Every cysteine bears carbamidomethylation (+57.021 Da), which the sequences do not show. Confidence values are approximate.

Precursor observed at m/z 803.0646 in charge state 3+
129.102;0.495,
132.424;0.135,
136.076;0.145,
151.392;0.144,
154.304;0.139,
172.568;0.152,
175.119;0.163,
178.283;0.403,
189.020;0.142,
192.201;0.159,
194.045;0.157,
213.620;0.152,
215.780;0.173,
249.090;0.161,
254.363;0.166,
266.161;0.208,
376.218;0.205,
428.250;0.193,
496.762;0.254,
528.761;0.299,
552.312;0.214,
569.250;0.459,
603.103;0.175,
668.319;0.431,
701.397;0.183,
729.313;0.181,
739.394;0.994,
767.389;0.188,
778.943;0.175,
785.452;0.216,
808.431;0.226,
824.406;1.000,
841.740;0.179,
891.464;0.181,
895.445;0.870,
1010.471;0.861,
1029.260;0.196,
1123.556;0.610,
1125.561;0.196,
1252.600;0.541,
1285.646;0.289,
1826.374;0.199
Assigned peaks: 175.119 -> y1 | 569.250 -> y4 | 668.319 -> y5 | 767.389 -> y6 | 824.406 -> y7 | 895.445 -> y8 | 1010.471 -> y9 | 1123.556 -> y10 | 1252.600 -> y11 | 266.161 -> b2 | 808.431 -> b7 | 528.761 -> b9 2+ | 891.464 -> b8-H2O | 249.090 -> int. TM(ox)
Top candidate: HKNVESITM(ox)VEIDAGVVSFCR
Estimated probability: 99%
Mods: oxidation on M9
Chemical formula: C102H167N29O34S2
Calculated mass: 2406.1672 Da
Matched intensity: 49%
Bonds covered: 12 of 20
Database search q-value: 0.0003
Source protein: Polyamine aminopropyltransferase (speE, P66834)
Location: 98-118
Organism: Escherichia coli
Neutral mass: 2406.172 Da
Order not fixed by the main ion series: H1-K2, N3-I7, T8-M9, S18-C20

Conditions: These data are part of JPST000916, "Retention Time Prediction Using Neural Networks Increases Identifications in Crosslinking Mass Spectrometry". organism=Escherichia coli. E. coli K-12 lysate SEC-fractionated, crosslinked with DSS, pooled, reduced/alkylated, LysC/trypsin digested, SCX and hSAX fractionated; nano-RP C18 50 cm LC, Q Exactive HF (or Fusion Lumos), top10 stepped-HCD, precursors z=3-6. Sample details: material: Fanconi anaemia monoubiquitin ligase complex; extract: SCX fractionation; fraction: SCX 25 to 28. The proteins were cleaved with trypsin.